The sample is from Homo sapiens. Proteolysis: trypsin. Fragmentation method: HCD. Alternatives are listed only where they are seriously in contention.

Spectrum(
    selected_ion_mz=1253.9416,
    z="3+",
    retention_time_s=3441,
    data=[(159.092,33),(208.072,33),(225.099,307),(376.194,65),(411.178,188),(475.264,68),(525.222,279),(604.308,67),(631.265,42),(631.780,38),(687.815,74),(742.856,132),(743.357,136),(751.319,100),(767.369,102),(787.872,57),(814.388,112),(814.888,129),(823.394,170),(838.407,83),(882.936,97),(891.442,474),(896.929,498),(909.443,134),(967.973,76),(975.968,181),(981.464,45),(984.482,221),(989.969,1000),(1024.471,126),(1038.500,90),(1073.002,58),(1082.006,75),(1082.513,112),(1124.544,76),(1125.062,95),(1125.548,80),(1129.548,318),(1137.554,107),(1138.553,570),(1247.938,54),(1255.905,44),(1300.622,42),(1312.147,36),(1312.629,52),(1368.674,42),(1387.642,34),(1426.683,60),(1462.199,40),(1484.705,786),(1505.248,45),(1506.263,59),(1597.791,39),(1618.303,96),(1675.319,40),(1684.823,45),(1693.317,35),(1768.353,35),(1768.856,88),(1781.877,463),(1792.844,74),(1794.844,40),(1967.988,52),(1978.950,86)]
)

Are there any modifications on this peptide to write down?
No modifications to list.

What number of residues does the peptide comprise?
Peptide length = 32 residues.

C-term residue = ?
R, that is, arginine.

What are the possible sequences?
SHWNPEPEFHLISAFWPSLPSYLDAAYEVNSR - 0.99

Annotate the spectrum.
ion	m/z
b16++	989.969
y13	1484.705
b19++	1138.553
b15++	896.929
y16++	891.442
y16	1781.877
b19-H2O++	1129.548
b2	225.099
b4	525.222
y17++	984.482
b3	411.178
y17-NH3++	975.968
b14++	823.394
y13++ M+1	743.357
y8	909.443
y13++	742.856
b14-NH3++	814.888
y9	1024.471
b14-H2O++	814.388
b18++ M+1	1082.513
y10	1137.554
y6	767.369
b6	751.319
y16-NH3++	882.936
y28++	1618.303
b17++	1038.500
y30++ M+1	1768.856
y7	838.407
b18++	1082.006
b15	1792.844
b11++	687.815
y4	475.264
y5	604.308
y3	376.194
b18-H2O++	1073.002
b13++	787.872
parent-H2O+++	1247.938
b16-NH3++	981.464
y26++	1505.248
y15	1684.823
y11	1300.622
b23++	1368.674
y29++	1675.319
y14	1597.791
y30++	1768.353
y12	1387.642
imm W	159.092

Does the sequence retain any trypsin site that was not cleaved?
None present.

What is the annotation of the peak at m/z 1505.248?
That's y26++ at m/z 1505.248, in other words the last 26 residues (PEFHLISAFWPSLPSYLDAAYEVNSR), charge 2+.

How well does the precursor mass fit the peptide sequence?
Against the calculated m/z of 1253.9337, the error is +6.3 ppm.

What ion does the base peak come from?
m/z 989.969 is identified as b16++, representing the first 16 residues (SHWNPEPEFHLISAFW), charge 2+.